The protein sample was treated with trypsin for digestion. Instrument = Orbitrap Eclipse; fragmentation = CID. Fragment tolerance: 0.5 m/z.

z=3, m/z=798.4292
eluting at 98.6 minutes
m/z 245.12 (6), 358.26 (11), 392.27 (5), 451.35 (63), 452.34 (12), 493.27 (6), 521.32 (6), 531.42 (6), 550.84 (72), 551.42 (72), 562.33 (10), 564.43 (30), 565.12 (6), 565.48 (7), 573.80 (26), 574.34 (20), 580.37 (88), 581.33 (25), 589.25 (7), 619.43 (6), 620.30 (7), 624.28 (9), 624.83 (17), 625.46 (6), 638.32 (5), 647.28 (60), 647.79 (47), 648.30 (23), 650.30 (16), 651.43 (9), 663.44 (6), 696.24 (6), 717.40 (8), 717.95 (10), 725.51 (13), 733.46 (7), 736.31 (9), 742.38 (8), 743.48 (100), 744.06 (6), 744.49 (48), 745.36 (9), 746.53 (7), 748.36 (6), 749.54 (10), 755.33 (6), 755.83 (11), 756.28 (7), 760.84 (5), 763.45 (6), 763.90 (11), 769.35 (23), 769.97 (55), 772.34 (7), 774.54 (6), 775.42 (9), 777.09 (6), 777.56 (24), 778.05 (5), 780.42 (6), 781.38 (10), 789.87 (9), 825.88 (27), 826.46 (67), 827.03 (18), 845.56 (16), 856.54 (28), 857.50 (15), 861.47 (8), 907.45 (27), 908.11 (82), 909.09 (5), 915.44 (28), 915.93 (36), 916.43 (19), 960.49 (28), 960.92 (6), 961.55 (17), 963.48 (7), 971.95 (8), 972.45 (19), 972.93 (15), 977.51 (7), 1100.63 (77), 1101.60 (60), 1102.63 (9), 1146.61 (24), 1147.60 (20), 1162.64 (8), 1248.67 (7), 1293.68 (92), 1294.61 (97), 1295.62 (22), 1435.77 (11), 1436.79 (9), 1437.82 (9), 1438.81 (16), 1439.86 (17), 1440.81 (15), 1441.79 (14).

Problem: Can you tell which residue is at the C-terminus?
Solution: K (lysine).

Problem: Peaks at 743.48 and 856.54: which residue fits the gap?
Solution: Here the gap is 113.06, a match for leucine or isoleucine (L/I) with its residue mass of 113.08.

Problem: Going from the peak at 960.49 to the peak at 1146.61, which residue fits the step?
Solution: They sit 186.12 apart, and that matches tryptophan (W) (residue mass 186.08).

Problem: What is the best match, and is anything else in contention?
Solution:
  [TMTpro]-ILDQADWM[Oxidation]PFLYEK[TMTpro] (confidence 99%)

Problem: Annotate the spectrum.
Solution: 451.35 y(1), 452.34 y(1) isotope, 531.42 b(2), 550.84 y(6) 2+, 562.33 y(2)-H2O, 573.80 b(7) 2+, 580.37 y(2), 581.33 y(2) isotope, 624.83 y(7) 2+, 638.32 b(8)-H2O 2+, 647.28 b(8) 2+, 717.40 y(8) 2+, 725.51 y(3)-H2O, 743.48 y(3), 769.35 b(10) 2+, 774.54 b(4), 825.88 b(11) 2+, 845.56 b(5), 856.54 y(4), 857.50 y(4) isotope, 907.45 b(12) 2+, 960.49 b(6), 971.95 b(13) 2+, 1100.63 y(6), 1101.60 y(6) isotope, 1146.61 b(7), 1147.60 b(7) isotope, 1293.68 b(8)

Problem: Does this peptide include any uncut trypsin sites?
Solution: None present.

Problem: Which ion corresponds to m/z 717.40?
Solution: The m/z 717.40 peak is y(8) 2+, meaning the last 8 residues (WMPFLYEK), charge 2+.

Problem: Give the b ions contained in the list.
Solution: b2, b4, b5, b6, b7, b8, b10, b11, b12 and b13.

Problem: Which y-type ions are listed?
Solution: y1, y2, y3, y4, y6, y7 and y8.